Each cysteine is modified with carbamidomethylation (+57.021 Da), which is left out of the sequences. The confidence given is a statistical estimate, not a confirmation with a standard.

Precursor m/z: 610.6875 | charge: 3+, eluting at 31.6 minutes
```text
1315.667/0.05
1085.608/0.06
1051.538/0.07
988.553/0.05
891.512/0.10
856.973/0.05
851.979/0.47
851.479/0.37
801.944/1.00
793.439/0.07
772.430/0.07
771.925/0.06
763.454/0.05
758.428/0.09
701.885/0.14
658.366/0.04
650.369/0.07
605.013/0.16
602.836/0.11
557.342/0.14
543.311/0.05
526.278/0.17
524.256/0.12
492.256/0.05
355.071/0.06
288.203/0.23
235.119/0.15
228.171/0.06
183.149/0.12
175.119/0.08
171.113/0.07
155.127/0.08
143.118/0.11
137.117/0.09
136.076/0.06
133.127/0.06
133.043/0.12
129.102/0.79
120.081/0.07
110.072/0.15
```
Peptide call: KVSLSSDTTRKPLEIR (0.99)
PTMs: none | Molecular formula: C78H140N24O26 | Theoretical neutral mass: 1829.0371 Da | Precursor error: +2.0 ppm | Explained intensity: 51% | Protein: RAD51-associated protein 1 (RAD51AP1, Q96B01) | Species: Homo sapiens | Precursor neutral mass: 1829.041 Da | Residues the ladder does not order: S6-D7, T8-E14
Peak annotations:
175.119  y1
288.203  y2
557.342  y9++
658.366  y11++
701.885  y12++
758.428  y13++
801.944  y14++
851.479  y15++
228.171  b2
771.925  b14++
793.439  y14-NH3++
605.013  prec-NH3+++
772.430  b14++ M+1
851.979  y15++ M+1

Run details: Sample from Homo sapiens. Experimental condition: extract: whole proteome; method: triplex SILAC (light/medium/heavy), basic reversed-phase fractionation, Q Exactive; silac mix: light DMSO, medium lenalidomide 1 uM, heavy lenalidomide 10 uM; fraction: 05. The digestion used trypsin. Precursor fragmentation: HCD.